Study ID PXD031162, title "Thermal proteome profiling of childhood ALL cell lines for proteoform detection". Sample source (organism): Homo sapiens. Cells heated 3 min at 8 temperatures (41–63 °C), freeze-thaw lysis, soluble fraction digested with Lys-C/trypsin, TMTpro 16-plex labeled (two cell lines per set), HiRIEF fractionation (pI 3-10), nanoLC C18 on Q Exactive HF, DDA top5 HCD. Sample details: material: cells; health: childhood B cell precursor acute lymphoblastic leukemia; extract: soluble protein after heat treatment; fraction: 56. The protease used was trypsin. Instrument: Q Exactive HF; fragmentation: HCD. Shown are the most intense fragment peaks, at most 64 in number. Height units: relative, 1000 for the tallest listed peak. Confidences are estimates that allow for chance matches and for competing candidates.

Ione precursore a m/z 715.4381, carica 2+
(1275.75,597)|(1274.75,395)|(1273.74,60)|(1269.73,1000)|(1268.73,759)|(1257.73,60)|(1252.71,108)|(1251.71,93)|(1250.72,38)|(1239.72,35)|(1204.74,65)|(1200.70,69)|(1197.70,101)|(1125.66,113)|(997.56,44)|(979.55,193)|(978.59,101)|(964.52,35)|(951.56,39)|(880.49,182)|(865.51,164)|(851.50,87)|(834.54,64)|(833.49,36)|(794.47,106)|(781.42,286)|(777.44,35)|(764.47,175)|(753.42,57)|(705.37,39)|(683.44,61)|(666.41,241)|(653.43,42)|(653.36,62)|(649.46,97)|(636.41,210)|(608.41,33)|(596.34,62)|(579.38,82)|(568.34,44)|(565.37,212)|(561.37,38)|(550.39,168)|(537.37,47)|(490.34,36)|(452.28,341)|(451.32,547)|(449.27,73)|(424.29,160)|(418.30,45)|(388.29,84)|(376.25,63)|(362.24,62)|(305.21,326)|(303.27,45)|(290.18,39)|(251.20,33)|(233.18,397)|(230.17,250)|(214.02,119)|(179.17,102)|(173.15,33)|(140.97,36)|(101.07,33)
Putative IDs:
1. [TMTpro]-GSFGQVVK[TMTpro] | high
Molecular formula: C53[13C]14H110N12[15N]4O17; Explained intensity: 25%; Backbone bonds with an ion: 7 of 7; Observed mass: 1428.862 Da
Assigned peaks:
- y1 +K[TMTpro], 451.32
- y2 +V, 550.39
- y3 +V, 649.46
- y5 +GQ, 834.54
- b1 +[TMTpro]-G, 362.24
- b2 +S, 449.27
- b3 +F, 596.34
- b4 +G, 653.36
- b5 +Q, 781.42
- b6 +V, 880.49
- b7 +V, 979.55
- a3, 568.34
- a5, 753.42
- a7, 951.56
- immonium Q, 101.07
- tag ion, 305.21
Likely interfering peptide: [TMTpro]-FLAQSQK[TMTpro]/2 at m/z 715.44, with b2 565.37, y2 579.38, b3 636.41, y3 666.41, b4 764.47, y4 794.47, b5 851.50, y5 865.51, y6 978.59